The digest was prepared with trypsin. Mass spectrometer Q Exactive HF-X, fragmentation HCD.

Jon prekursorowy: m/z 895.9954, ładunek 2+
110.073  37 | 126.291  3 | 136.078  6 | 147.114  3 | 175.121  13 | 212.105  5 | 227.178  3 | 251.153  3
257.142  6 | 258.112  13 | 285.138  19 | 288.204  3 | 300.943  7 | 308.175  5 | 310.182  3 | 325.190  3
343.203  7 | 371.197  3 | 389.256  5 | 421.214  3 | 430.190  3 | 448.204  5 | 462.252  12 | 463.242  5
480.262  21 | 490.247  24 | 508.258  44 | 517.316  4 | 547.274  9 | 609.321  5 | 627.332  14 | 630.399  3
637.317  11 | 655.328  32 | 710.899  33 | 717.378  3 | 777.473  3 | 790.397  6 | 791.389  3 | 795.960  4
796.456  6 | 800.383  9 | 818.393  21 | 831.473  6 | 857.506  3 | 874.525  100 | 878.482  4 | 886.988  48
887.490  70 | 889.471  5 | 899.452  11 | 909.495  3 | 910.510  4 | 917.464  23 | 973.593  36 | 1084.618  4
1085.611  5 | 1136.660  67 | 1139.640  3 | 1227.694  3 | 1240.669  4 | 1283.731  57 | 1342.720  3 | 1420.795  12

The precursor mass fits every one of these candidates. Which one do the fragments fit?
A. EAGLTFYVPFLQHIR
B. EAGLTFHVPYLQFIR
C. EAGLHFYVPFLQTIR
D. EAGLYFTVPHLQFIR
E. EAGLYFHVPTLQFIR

The answer is EAGLHFYVPFLQTIR, option C.

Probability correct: 0.99
Ion assignments: 874.525: y7+, 887.490: prec-NH3++, 1136.660: y9+, 1283.731: y10+, 886.988: prec-H2O++, 508.258: b5+, 110.073: H immonium, 973.593: y8+, 710.899: y11++, 655.328: b6+, 490.247: b5-H2O+, 917.464: b8+, 480.262: a5+, 818.393: b7+, 285.138: internal HF, 627.332: a6+, 258.112: b3+, 175.121: y1+, 1420.795: y11+, 637.317: b6-H2O+, 899.452: b8-H2O+, 800.383: b7-H2O+, 547.274: internal HFYV, 343.203: a4+, 136.078: Y immonium, 796.456: y13++ isotope, 831.473: y14++, 257.142: internal HF-CO, 790.397: a7+, 448.204: internal HFY, 308.175: internal GLH, 389.256: y3+, 889.471: a8+, 517.316: y4+, 795.960: y13++, 857.506: y7-NH3+, 288.204: y2+, 371.197: b4+, 251.153: internal LH, 630.399: y5+, 777.473: y6+